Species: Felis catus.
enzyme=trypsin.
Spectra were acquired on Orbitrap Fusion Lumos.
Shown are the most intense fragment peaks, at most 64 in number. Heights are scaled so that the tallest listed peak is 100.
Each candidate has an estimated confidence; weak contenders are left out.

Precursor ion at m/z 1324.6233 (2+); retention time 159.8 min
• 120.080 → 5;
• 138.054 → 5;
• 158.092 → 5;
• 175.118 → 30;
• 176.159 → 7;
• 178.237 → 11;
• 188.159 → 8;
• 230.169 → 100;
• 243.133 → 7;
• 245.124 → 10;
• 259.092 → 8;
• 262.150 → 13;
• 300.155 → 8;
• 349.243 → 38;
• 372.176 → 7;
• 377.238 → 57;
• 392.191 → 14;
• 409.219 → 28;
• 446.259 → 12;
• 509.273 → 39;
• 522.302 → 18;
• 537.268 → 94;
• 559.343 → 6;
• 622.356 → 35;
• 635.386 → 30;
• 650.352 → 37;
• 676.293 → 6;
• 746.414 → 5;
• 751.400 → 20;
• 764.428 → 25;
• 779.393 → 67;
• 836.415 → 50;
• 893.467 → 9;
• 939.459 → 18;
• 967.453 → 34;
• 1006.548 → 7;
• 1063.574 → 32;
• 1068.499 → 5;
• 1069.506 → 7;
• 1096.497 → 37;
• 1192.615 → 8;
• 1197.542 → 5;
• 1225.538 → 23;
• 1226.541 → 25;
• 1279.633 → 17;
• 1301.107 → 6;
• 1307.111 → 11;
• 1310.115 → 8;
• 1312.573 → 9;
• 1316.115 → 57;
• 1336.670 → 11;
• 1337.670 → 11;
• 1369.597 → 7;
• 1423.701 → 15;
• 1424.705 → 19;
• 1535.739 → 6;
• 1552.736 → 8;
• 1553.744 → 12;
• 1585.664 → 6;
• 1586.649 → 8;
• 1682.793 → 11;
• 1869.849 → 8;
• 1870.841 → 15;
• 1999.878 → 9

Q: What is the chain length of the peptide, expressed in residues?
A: 21 residues long.

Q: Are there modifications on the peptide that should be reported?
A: Yes. Modification list: a TMT 6/10/11-plex tag on the N-terminus and carbamidomethylation on C2.

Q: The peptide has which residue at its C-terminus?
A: Arginine, written R.

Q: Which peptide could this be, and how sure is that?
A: [TMT6plex]-FC[Carbamidomethyl]LEGMEESGSEGLEELIFSR
Confidence: almost certain, 99%

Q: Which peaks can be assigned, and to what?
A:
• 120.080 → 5 immonium F;
• 138.054 → 5 none;
• 158.092 → 5 y1-NH3;
• 175.118 → 30 y1;
• 176.159 → 7 none;
• 178.237 → 11 none;
• 188.159 → 8 none;
• 230.169 → 100 whole tag;
• 243.133 → 7 int(LE);
• 245.124 → 10 y2-NH3;
• 259.092 → 8 int(EE);
• 262.150 → 13 y2;
• 300.155 → 8 int(LEG);
• 349.243 → 38 a1;
• 372.176 → 7 int(LEE);
• 377.238 → 57 b1;
• 392.191 → 14 y3-NH3;
• 409.219 → 28 y3;
• 446.259 → 12 none;
• 509.273 → 39 a2;
• 522.302 → 18 y4;
• 537.268 → 94 b2;
• 559.343 → 6 none;
• 622.356 → 35 a3;
• 635.386 → 30 y5;
• 650.352 → 37 b3;
• 676.293 → 6 none;
• 746.414 → 5 y6-H2O;
• 751.400 → 20 a4;
• 764.428 → 25 y6;
• 779.393 → 67 b4;
• 836.415 → 50 b5;
• 893.467 → 9 y7;
• 939.459 → 18 a6;
• 967.453 → 34 b6;
• 1006.548 → 7 y8;
• 1063.574 → 32 y9;
• 1068.499 → 5 a7;
• 1069.506 → 7 none;
• 1096.497 → 37 b7;
• 1192.615 → 8 y10;
• 1197.542 → 5 a8;
• 1225.538 → 23 b8;
• 1226.541 → 25 b8 iso1;
• 1279.633 → 17 none;
• 1301.107 → 6 none;
• 1307.111 → 11 none;
• 1310.115 → 8 none;
• 1312.573 → 9 b9;
• 1316.115 → 57 precursor-NH3++;
• 1336.670 → 11 y12;
• 1337.670 → 11 y12 iso1;
• 1369.597 → 7 b10;
• 1423.701 → 15 y13;
• 1424.705 → 19 y13 iso1;
• 1535.739 → 6 none;
• 1552.736 → 8 y14;
• 1553.744 → 12 y14 iso1;
• 1585.664 → 6 b12;
• 1586.649 → 8 none;
• 1682.793 → 11 none;
• 1869.849 → 8 y17;
• 1870.841 → 15 y17 iso1;
• 1999.878 → 9 none

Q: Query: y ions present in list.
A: y1, y2, y3, y4, y5, y6, y7, y8, y9, y10, y12, y13, y14 and y17.

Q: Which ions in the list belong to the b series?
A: b1, b2, b3, b4, b5, b6, b7, b8, b9, b10 and b12.

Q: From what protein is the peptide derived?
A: Cytosolic non-specific dipeptidase (CNDP2, A0ABI7X4T6), residues 160 to 180.

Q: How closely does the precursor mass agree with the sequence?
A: The error is -1.1 ppm relative to the theoretical m/z of 1324.6247.